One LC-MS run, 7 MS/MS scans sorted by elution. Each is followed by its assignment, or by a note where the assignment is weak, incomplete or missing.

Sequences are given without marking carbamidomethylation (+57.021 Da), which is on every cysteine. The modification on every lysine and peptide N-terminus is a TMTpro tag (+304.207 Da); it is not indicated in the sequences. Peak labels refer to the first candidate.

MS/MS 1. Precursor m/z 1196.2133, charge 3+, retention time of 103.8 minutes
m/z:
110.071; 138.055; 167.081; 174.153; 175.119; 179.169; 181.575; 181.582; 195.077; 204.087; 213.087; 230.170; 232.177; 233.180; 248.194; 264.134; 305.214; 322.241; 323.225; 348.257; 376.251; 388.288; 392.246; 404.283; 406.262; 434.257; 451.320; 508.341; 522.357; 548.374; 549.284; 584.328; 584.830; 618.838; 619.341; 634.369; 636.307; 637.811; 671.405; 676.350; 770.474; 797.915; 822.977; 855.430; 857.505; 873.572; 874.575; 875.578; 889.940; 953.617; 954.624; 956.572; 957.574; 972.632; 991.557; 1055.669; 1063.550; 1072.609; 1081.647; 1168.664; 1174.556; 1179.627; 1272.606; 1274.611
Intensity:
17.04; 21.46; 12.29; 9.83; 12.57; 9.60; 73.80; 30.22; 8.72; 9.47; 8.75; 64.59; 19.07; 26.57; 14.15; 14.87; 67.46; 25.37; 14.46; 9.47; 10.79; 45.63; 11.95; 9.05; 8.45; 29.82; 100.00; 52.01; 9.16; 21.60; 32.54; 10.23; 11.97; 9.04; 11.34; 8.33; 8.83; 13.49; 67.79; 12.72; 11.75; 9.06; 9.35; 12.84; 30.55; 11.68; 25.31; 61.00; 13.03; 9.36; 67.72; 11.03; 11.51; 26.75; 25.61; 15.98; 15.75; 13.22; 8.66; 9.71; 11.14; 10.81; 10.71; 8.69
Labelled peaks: 451.320 y_1 +K | 508.341 y_2 +G | 671.405 y_3 +Y | 770.474 y_4 +V | 857.505 y_5 +S | 956.572 y_6 +V | 434.257 b_1 +E | 549.284 b_2 +D | 584.328 b_5++ +KAD | 618.838 b_6-H3PO4++ | 676.350 b_7-H3PO4++ | 406.262 a_1 | 305.214 tag ion | 584.830 b_5++ 13C | 619.341 b_6-H3PO4++ 13C | 957.574 y_6 13C
Hits:
1. EDKADS[Phospho]DLEDS[Phospho]PEDEADVSVYGK selected as M+1 (0.99)
Modified residues: phosphorylation on S6 and phosphorylation on S11 | Calculated monoisotopic mass: 3584.6154 Da | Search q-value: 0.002 | Observed mass: 3585.618 Da (M+1 peak) | Order not fixed by the main ion series: K3-D5, S6-D17

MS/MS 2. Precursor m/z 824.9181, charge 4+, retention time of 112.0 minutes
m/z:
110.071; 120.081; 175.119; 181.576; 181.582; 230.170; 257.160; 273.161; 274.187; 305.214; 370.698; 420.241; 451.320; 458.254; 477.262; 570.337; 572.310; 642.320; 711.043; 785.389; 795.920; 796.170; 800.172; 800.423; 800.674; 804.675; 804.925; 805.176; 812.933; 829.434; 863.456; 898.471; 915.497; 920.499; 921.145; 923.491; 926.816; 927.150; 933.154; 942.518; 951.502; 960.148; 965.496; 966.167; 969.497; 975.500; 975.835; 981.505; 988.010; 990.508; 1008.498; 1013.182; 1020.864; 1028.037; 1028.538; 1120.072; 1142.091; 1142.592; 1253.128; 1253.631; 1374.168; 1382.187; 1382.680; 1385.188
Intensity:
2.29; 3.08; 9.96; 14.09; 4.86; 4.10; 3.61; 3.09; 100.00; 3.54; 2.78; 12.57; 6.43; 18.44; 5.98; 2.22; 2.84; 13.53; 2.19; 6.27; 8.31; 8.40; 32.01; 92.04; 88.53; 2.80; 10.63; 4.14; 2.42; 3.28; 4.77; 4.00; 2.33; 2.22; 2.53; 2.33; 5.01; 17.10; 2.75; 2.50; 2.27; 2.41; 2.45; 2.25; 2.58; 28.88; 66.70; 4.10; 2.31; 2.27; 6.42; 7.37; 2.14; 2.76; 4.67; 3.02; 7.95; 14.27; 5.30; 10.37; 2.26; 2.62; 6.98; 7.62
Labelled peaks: 175.119 y_1 +R | 274.187 y_2 +V | 273.161 y_4++ +RD | 915.497 y_8 | 458.254 y_8++ | 572.310 y_10++ +LD | 785.389 y_21+++ | 420.241 b_1 +D | 477.262 b_2 +G | 829.434 b_6 | 942.518 b_7 +L | 257.160 y_2-NH3 | 898.471 y_8-NH3 | 812.933 b_14-H3PO4++ | 863.456 b_15-H3PO4++ | 1028.037 b_18-H3PO4++ | 1142.091 b_20-H3PO4++ | 800.172 precursor-H3PO4++++ | 305.214 tag ion | 800.423 precursor-H3PO4++++ 13C | 800.674 precursor-H3PO4++++ 13C2 | 1028.538 b_18-H3PO4++ 13C | 1142.592 b_20-H3PO4++ 13C
Hits:
1. DGPPSALGS[Phospho]RESLATLSELDLGAERDVR selected as M+1 (0.45)
2. DGPPSALGSRES[Phospho]LATLSELDLGAERDVR selected as M+1 (0.35)
Observed mass: 3295.643 Da (M+1 peak)

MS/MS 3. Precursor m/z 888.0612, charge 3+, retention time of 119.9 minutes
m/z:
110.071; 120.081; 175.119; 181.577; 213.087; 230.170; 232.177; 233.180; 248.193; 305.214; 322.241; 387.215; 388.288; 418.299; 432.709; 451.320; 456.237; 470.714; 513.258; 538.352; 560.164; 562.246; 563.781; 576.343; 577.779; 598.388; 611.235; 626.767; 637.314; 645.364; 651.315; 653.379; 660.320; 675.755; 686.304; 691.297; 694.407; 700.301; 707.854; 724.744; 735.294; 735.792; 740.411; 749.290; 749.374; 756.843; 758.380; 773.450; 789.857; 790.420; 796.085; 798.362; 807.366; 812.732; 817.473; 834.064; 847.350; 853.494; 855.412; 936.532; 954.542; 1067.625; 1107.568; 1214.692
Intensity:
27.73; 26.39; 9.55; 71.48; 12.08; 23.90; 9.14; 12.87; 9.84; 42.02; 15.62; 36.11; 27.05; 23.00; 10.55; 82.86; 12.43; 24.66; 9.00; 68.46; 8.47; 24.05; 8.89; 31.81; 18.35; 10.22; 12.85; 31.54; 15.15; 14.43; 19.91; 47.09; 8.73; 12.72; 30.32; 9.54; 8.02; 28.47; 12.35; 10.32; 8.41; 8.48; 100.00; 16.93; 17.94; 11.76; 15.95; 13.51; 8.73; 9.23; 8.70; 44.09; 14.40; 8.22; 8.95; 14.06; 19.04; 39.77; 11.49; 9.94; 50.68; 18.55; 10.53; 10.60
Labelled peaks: 451.320 y_1 +K | 538.352 y_2 +S | 653.379 y_3 +D | 740.411 y_4 +S | 853.494 y_5 +I | 954.542 y_6 +T | 1067.625 y_7 +L | 1214.692 y_8 +F | 576.343 b_2 +RD | 724.744 b_8++ | 936.532 y_6-H2O | 645.364 b_3-H3PO4 | 387.215 b_4-H3PO4++ | 470.714 b_5-H3PO4++ | 611.235 b_7-H3PO4++ | 675.755 b_8-H3PO4++ | 749.290 b_9-H3PO4++ | 120.081 imm. F | 305.214 tag ion
Hits:
1. RDS[Phospho]QS[Phospho]S[Phospho]NEFLTISDSK (0.95)
Modified residues: phosphorylation on S3, phosphorylation on S5 and phosphorylation on S6 | Calculated monoisotopic mass: 2661.1623 Da | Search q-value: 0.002 | Observed mass: 2661.162 Da | Order not fixed by the main ion series: R1-D2, S3-E8

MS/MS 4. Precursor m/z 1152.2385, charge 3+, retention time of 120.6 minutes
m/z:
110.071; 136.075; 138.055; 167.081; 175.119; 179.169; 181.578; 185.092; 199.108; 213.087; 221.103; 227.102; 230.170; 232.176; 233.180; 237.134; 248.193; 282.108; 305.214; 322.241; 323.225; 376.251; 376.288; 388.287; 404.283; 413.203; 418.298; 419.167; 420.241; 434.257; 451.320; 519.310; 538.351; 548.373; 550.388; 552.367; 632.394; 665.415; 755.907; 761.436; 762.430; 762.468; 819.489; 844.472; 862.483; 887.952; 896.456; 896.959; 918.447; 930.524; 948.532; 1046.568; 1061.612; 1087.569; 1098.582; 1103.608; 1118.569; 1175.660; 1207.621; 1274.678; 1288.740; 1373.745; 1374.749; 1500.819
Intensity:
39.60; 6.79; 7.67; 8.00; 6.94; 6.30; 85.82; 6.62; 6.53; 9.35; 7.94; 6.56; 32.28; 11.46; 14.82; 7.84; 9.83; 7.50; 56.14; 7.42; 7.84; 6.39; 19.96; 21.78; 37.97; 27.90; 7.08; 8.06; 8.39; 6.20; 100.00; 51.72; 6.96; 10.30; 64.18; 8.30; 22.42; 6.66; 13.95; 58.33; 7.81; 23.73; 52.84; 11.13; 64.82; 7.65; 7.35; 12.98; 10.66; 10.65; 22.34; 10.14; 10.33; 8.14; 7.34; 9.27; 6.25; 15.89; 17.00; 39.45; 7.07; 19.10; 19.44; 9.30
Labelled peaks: 451.320 y_1 +K | 550.388 y_2 +V | 665.415 y_3 +D | 762.468 y_4 +P | 819.489 y_5 +G | 948.532 y_6 +E | 1061.612 y_7 +I | 1175.660 y_8 +N | 1288.740 y_9 +I | 1500.819 y_11 +PD | 404.283 b_1 +V | 519.310 b_2 +D | 632.394 b_3 +L | 761.436 b_4 +E | 862.483 b_5 +T | 1046.568 b_7 +PS | 1274.678 b_9 +LD | 1373.745 b_10 +V | 755.907 b_11++ +H | 930.524 y_6-H2O | 844.472 b_5-H2O | 376.288 a_1 | 167.081 int. PS-H2O | 185.092 int. PS | 199.108 int. TP | 213.087 int. PD | 237.134 int. VH | 413.203 int. PSLD | 110.071 imm. H | 305.214 tag ion | 1374.749 b_10 13C
Hits:
1. VDLETPSLDVHM[Oxidation]ES[Phospho]PDINIEGPDVK selected as M+1 (0.99)
Modified residues: oxidation on M12 and phosphorylation on S14 | Calculated monoisotopic mass: 3452.6919 Da | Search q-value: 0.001 | Observed mass: 3453.694 Da (M+1 peak) | Order not fixed by the main ion series: P6-S7, L8-D9, M12-S14, P15-D16

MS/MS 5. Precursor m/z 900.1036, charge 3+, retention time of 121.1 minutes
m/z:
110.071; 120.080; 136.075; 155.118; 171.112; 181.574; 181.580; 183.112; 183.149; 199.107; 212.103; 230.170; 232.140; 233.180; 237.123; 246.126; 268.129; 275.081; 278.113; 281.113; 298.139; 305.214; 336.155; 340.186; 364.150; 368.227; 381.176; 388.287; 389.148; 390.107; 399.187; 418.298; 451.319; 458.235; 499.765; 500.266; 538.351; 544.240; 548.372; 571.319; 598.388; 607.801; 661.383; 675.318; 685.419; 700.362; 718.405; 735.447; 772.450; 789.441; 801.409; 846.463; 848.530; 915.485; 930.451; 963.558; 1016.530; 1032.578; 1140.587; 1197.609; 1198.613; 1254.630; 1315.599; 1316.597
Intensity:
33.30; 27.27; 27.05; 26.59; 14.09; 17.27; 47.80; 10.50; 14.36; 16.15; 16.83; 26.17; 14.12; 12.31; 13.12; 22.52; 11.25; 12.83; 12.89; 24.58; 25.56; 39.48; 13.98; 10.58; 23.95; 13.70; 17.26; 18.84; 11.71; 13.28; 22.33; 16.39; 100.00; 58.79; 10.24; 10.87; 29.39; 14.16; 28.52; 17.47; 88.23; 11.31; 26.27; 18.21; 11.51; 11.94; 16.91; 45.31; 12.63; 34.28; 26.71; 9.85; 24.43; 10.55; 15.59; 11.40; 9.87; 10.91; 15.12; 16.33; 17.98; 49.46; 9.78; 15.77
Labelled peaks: 232.140 y_2 +GR | 458.235 y_4 +PE | 571.319 y_5 +L | 700.362 y_6 +E | 801.409 y_7 +T | 930.451 y_8 +E | 1140.587 y_10 +PL | 1197.609 y_11 +G | 1254.630 y_12 +G | 418.298 b_1 +L | 661.383 b_4 +GAD | 718.405 b_5 +G | 789.441 b_6 +A | 846.463 b_7 +G | 915.485 b_8-H3PO4 | 1016.530 b_9-H3PO4 | 212.103 int. GGP | 340.186 int. PLE | 305.214 tag ion | 1198.613 y_11 13C
Hits:
1. LGADGAGS[Phospho]TESLGGPLETELPEGR selected as M+1 (0.65)
2. LGADGAGSTES[Phospho]LGGPLETELPEGR selected as M+1 (0.20)
3. LGADGAGST[Phospho]ESLGGPLETELPEGR selected as M+1 (0.15)
Observed mass: 2697.289 Da (M+1 peak)

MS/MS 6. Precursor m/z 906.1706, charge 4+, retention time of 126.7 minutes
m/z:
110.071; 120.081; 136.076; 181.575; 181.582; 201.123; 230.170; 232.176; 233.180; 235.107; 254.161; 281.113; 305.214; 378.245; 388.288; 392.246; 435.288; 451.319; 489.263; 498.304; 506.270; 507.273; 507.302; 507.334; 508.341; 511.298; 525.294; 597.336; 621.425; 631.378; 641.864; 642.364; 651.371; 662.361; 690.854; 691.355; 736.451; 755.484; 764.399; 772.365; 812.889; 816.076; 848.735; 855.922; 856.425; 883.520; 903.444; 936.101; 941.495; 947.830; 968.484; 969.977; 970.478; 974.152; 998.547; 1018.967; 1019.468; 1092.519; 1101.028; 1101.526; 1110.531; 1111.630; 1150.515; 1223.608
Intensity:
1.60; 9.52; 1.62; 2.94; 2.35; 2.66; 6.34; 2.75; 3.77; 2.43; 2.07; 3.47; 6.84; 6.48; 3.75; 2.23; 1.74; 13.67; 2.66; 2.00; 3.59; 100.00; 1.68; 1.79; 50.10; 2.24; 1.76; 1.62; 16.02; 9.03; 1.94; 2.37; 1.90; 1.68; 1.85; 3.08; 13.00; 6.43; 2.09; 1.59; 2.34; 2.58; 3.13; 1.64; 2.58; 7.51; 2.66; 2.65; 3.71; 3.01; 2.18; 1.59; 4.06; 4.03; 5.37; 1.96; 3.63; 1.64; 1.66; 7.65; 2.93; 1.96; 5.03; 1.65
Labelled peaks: 451.319 y_1 +K | 508.341 y_2 +G | 621.425 y_3 +I | 736.451 y_4 +D | 883.520 y_5 +F | 998.547 y_6 +D | 1111.630 y_7 +L | 392.246 b_1 +S | 507.273 b_2 +D | 489.263 b_2-H2O | 631.378 b_6-H3PO4++ | 254.161 int. PR | 120.081 imm. F | 305.214 tag ion
Hits:
1. SDPRKS[Phospho]PVFS[Phospho]DEDS[Phospho]DLDFDIGK (0.85)
Modified residues: phosphorylation on S6, phosphorylation on S10 and phosphorylation on S14 | Calculated monoisotopic mass: 3620.6548 Da | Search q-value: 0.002 | Observed mass: 3620.653 Da | Order not fixed by the main ion series: P3-D15

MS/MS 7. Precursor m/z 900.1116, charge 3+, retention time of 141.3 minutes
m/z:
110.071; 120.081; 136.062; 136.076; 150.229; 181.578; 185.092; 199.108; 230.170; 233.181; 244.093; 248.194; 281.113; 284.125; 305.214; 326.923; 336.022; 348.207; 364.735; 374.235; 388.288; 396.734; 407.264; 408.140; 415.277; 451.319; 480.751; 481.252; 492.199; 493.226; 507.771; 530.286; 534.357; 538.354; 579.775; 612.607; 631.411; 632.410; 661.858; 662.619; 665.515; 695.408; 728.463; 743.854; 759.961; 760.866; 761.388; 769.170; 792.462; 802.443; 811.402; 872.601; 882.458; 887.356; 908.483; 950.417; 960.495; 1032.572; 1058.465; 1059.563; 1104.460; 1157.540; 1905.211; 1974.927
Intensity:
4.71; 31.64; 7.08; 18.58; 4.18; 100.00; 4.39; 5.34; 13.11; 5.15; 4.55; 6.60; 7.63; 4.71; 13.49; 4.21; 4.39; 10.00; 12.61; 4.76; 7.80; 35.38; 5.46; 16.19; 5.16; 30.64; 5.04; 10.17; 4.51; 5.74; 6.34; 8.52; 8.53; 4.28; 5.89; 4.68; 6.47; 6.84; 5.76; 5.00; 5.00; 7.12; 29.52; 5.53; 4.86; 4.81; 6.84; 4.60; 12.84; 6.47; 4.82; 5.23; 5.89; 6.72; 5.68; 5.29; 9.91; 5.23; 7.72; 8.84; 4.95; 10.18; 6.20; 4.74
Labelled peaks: 451.319 y_1 +K | 695.408 y_3 +PM[Oxidation] | 348.207 y_3++ | 792.462 y_4 +P | 396.734 y_4++ | 1058.465 b_6 | 1157.540 b_7 +V | 534.357 y_2-CH4SO | 631.411 y_3-CH4SO | 728.463 y_4-CH4SO | 364.735 y_4-CH4SO++ | 960.495 b_6-H3PO4 | 1059.563 b_7-H3PO4 | 408.140 int. YED | 136.076 imm. Y | 305.214 tag ion | 632.410 y_3-CH4SO 13C
Hits:
1. TLS[Phospho]EENVYEDILDPPM[Oxidation]K selected as M+1 (0.65)
2. T[Phospho]LSEENVYEDILDPPM[Oxidation]K selected as M+1 (0.10)
Observed mass: 2697.313 Da (M+1 peak)

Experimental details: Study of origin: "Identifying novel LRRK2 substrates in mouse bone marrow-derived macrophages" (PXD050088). The sample originates from Mus musculus. The study asks how the Parkinson's disease-linked LRRK2 G2019S variant, and a kinase-dead D1994A mutant, change LRRK2 substrate phosphorylation in mouse bone marrow-derived macrophages after lysosomal damage. Wild-type and mutant macrophages, untreated or treated with LLOMe, were compared by TMTpro 16-plex proteomics and phosphoproteomics with four replicates per condition. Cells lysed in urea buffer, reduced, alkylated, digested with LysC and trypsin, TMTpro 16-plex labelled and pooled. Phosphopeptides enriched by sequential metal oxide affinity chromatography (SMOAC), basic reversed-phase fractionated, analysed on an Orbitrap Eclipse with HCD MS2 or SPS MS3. Experimental condition: material: bone marrow-derived macrophages. enzyme=trypsin. Instrument used: Orbitrap Eclipse. Fragmentation used: HCD.